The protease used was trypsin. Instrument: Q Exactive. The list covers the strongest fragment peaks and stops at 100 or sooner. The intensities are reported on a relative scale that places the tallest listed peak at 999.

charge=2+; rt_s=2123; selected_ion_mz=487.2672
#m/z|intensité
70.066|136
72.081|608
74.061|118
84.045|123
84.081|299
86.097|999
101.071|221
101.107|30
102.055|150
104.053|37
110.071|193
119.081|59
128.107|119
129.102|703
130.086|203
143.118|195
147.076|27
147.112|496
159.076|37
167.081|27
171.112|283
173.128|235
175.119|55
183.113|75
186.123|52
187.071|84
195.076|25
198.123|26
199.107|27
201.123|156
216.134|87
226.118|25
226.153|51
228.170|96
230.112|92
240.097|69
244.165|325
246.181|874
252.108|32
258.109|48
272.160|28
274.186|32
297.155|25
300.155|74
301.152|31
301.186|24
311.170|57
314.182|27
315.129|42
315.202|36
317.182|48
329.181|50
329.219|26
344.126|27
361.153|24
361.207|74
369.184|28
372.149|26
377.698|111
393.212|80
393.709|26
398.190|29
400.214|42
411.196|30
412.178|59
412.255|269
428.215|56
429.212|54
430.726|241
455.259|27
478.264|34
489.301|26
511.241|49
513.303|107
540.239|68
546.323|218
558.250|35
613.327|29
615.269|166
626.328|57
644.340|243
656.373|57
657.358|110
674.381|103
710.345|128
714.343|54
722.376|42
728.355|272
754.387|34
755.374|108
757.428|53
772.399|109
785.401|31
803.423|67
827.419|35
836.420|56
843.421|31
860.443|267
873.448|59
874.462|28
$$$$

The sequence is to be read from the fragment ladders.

The precursor at m/z 487.2672, charge 2+, has a neutral mass of 972.520 Da.

y-ion series, C-terminus onward, starting at 19.018 (water plus a proton):
y1 147.112: +128.094 = K
y2 246.181: +99.069 = V
y3 361.207: +115.026 = D
y4 489.301: +128.094 = K
y5 546.323: +57.022 = G
y6 674.381: +128.058 = Q
y7 803.423: +129.042 = E
y8 860.443: +57.020 = G
Beyond the last y ion, up to the whole peptide (MH+): 113.08 = L/I

b series (read from the N-terminus; start 1.007, a proton):
b2 171.112: +170.105 = tentatively A + V, or G + L/I, order unknown
b3 300.155: +129.043 = E
b4 428.215: +128.060 = Q
b6 613.327: +185.112 = tentatively G + K, order unknown
b7 728.355: +115.028 = D
b8 827.419: +99.064 = V
From the final b ion to the whole peptide (MH+ minus water): 128.10 = K

The matched peptide is LGEQGKDVK, calculated mass 972.524 Da. Caveat: nothing in these steps tells L from I.

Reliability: 0.99
Peaks accounted for: 147.112 y1 +K, 246.181 y2 +V, 361.207 y3 +D, 489.301 y4 +K, 546.323 y5 +G, 674.381 y6 +Q, 803.423 y7 +E, 860.443 y8 +G, 430.726 y8++, 171.112 b2 +LG, 300.155 b3 +E, 428.215 b4 +Q, 613.327 b6 +GK, 728.355 b7 +D, 827.419 b8 +V, 129.102 y1-H2O, 130.086 y1-NH3, 228.170 y2-H2O, 656.373 y6-H2O, 657.358 y6-NH3, 329.181 y6-NH3++, 393.212 y7-H2O++, 843.421 y8-NH3, 710.345 b7-H2O, 143.118 a2, 272.160 a3, 478.264 prec-H2O++, 159.076 int(GE-CO), 186.123 int(GK), 187.071 int(GE), 230.112 int(EQ-CO), 240.097 int(EQ-H2O), 258.109 int(EQ), 301.152 int(GKD), 314.182 int(QGK), 315.129 int(GEQ), 372.149 int(GEQG), 72.081 immonium V, 84.045 immonium E-H2O, 84.081 immonium K-NH3, 86.097 immonium L/I, 101.071 immonium Q, 101.107 immonium K, 102.055 immonium E